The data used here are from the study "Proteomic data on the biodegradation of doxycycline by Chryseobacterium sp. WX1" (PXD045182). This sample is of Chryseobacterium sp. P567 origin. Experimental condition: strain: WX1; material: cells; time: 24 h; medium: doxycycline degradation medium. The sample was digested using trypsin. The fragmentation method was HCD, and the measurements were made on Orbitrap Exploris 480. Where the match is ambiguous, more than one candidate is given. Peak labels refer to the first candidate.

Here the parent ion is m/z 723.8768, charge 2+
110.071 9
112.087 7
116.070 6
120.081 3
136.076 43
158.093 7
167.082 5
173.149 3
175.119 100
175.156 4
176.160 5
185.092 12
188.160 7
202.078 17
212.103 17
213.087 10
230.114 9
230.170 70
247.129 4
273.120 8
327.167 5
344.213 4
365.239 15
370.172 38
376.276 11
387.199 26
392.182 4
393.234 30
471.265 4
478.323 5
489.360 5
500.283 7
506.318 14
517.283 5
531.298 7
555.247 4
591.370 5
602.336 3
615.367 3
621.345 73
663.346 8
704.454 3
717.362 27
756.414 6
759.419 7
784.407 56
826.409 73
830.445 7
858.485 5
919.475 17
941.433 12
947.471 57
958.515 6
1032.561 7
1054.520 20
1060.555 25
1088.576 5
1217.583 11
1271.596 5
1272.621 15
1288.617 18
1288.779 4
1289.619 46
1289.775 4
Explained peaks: 175.12 y1; 621.35 b3; 826.41 y6; 230.17 intact tag; 947.47 b5; 784.41 b4; 136.08 imm Y; 370.17 y3-NH3; 393.23 b1; 387.20 y3; 1060.56 b6; 1054.52 y8; 919.48 a5; 365.24 a1; 506.32 b2; 941.43 y7; 185.09 internal PD-CO; 213.09 internal PD; 663.35 y5; 273.12 y2-NH3; 112.09 imm R-NH3; 158.09 y1-NH3; 500.28 y4; 1032.56 a6; 756.41 a4; 478.32 a2; 392.18 internal LDY; 555.25 internal LDYY
Proposed peptide: [TMT6plex]-YLDYYIPDR, firm
Modified residues: a TMT 6/10/11-plex tag on the N-terminus; Share of listed intensity explained: 71%; Neutral mass: 1445.739 Da